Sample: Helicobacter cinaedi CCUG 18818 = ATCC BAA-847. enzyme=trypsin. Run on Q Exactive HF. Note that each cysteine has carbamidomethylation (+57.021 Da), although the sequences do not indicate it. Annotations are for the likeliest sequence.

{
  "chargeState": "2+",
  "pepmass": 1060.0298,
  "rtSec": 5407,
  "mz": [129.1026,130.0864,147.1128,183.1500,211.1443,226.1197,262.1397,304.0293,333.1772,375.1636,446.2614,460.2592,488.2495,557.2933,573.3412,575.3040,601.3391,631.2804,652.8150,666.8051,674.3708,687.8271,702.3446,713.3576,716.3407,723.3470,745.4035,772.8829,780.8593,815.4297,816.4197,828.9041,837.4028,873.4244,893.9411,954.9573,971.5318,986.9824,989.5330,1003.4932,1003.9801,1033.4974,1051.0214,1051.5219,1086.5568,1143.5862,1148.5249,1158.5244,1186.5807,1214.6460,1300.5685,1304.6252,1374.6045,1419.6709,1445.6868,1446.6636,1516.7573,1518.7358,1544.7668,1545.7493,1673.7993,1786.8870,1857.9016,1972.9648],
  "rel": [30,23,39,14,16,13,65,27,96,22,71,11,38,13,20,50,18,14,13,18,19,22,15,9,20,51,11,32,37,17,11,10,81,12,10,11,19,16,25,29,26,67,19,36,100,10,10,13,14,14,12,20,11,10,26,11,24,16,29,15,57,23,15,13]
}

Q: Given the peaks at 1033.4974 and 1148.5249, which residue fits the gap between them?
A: Between the peaks lies a gap of 115.0275, matching asparagine (N) with deamidation, for which the residue mass is 115.0269.

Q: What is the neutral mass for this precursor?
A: 2118.045 Da, from (m/z − 1.00728) × 2.

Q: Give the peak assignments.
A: 147.1128 (y1), 262.1397 (y2), 333.1772 (y3), 446.2614 (y4), 575.3040 (y5), 674.3708 (y6), 745.4035 (y7), 1033.4974 (y10), 1148.5249 (y11), 1304.6252 (y12), 652.8150 (y12^2), 1419.6709 (y13), 1518.7358 (y14), 816.4197 (y15^2), 873.4244 (y16^2), 954.9573 (y17^2), 1003.4932 (y18^2), 211.1443 (b2), 488.2495 (b4), 601.3391 (b5), 815.4297 (b7), 971.5318 (b8), 1086.5568 (b9), 1143.5862 (b10), 687.8271 (b12^2), 1445.6868 (b13), 723.3470 (b13^2), 1544.7668 (b14), 772.8829 (b14^2), 1673.7993 (b15), 837.4028 (b15^2), 1786.8870 (b16), 893.9411 (b16^2), 1857.9016 (b17), 1972.9648 (b18), 986.9824 (b18^2), 129.1026 (y1-H2O), 130.0864 (y1-NH3), 557.2933 (y5-H2O), 183.1500 (a2), 460.2592 (a4), 573.3412 (a5), 1516.7573 (a14), 1051.0214 (p-H2O^2), 1051.5219 (p-NH3^2), 375.1636 (int. PYN), 702.3446 (int. PYNIVD)

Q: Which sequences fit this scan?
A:
- LPYNIVDRN[Deamidated]GACAVEIADK (almost certain, 99%)

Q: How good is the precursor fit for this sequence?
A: Referenced to the computed m/z of 1060.0281, the error is +1.6 ppm.

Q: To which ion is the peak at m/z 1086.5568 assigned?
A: It is b9 at m/z 1086.5568: the first 9 residues (LPYNIVDRN), charge 1+.

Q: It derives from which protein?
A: Chaperone protein DnaK (dnaK, A0AAI8MM49), residues 89 to 107.